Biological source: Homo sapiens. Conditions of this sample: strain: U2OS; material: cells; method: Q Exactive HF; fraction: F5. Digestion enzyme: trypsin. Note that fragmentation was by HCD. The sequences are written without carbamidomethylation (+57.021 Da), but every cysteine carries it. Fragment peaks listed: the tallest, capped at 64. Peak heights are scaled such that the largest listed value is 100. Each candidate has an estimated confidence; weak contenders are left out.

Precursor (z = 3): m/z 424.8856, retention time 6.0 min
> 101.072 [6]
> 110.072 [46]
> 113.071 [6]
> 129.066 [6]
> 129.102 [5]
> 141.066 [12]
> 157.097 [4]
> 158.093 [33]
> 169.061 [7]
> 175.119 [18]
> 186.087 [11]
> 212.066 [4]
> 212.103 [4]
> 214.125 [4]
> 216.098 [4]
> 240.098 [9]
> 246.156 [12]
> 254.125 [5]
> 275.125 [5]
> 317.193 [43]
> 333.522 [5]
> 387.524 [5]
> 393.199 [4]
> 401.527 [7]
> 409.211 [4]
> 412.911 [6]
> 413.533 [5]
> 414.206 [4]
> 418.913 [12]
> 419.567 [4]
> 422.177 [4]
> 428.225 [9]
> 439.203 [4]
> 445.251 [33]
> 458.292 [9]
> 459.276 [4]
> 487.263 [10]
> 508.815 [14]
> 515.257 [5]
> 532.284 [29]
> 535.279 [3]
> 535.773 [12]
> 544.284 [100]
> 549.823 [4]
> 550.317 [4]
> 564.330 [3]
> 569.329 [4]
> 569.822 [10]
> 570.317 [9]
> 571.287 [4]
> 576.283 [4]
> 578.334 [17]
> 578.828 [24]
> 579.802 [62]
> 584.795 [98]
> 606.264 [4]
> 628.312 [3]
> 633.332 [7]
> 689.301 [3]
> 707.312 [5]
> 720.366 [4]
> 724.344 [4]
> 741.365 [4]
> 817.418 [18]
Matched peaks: y1 +R (175.119) | y2 +A (246.156) | y3 +A (317.193) | y4 +Q (445.251) | y5 +S (532.284) | y6 +T (633.332) | y7 +S (720.366) | y8 +P (817.418) | y8²⁺ (409.211) | y9²⁺ +R (487.263) | y10²⁺ +N (544.284) | y11²⁺ +A (579.802) | b2 +NA (186.087) | b7 (741.365) | y4-NH3 (428.225) | y5-NH3 (515.257) | y10-NH3²⁺ (535.773) | y11-NH3²⁺ (571.287) | b2-NH3 (169.061) | b4-NH3 (439.203) | b5-H2O (535.279) | b7-NH3 (724.344) | a2 (158.093) | SQ internal (216.098) | imm Q (101.072)
Rank 1: NANRPSTSQAAR, 99%
Modified residues: none | Theoretical neutral mass: 1271.6331 Da | Mass error: +1.5 ppm | Cleavages seen: 11 of 11 | Organism: Homo sapiens | Order not fixed by the main ion series: none